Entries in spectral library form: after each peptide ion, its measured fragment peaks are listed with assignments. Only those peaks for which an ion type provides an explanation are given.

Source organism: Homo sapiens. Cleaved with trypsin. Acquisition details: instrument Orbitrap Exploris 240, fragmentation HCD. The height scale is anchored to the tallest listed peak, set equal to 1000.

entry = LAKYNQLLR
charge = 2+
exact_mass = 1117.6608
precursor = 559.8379
Peak m/z   rel. int.  label
101.071    20         Q immonium
112.087    16         R-NH3 immonium
136.075    63         Y immonium
157.133    163        a2
158.092    28         y1-NH3
175.119    228        y1
185.128    83         b2
200.139    203        int. AK
243.108    31         int. NQ
271.175    23         y2-NH3
288.202    63         y2
313.222    37         b3
356.192    25         int. NQL
363.201    21         int. AKY
401.286    43         y3
406.170    21         int. YNQ
458.275    22         b4-H2O
459.263    127        b4-NH3
467.776    449        y7^2
476.286    73         b4
494.782    16         y8-NH3^2
503.294    176        y8^2
519.252    18         int. YNQL
529.344    98         y4
551.320    30         precursor-NH3^2
626.364    39         y5-NH3
643.387    473        y5
806.450    1000       y6
917.513    27         y7-NH3
934.544    277        y7
988.552    18         y8-NH3
1005.580   98         y8
Confidence in the match: 0.99